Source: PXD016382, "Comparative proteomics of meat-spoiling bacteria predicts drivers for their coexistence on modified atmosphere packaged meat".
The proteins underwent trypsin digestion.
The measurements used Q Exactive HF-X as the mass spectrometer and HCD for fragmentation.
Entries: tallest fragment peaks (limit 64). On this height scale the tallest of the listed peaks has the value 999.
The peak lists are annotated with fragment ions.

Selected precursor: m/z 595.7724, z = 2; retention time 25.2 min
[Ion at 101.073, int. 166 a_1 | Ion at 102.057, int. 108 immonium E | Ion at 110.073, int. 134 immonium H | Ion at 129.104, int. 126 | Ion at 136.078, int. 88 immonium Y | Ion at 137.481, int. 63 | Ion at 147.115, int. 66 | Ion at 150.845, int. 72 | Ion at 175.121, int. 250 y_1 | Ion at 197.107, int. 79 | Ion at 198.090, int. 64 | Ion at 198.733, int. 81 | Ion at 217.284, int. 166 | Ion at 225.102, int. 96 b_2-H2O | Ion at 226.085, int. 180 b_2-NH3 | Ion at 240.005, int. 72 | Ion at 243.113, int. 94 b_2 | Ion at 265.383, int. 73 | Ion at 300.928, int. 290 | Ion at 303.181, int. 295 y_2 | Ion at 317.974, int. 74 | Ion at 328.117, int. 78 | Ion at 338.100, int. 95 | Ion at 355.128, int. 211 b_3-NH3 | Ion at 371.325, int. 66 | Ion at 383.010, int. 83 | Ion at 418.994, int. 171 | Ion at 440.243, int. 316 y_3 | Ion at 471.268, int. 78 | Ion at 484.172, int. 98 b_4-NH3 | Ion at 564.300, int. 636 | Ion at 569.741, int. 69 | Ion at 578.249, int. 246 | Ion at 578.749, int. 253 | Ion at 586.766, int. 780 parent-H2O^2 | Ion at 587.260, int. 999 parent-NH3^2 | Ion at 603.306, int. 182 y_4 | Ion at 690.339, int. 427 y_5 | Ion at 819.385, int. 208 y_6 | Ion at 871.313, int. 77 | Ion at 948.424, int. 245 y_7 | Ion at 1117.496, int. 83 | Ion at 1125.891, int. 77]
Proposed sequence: QNEESYHQR 99%
Calculated monoisotopic mass: 1189.5112 Da | Matched intensity: 60% | Cleavages seen: 7 of 8 | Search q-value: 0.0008 | Species: Brochothrix thermosphacta | Neutral mass: 1189.530 Da | Termini: one end was not made by the enzyme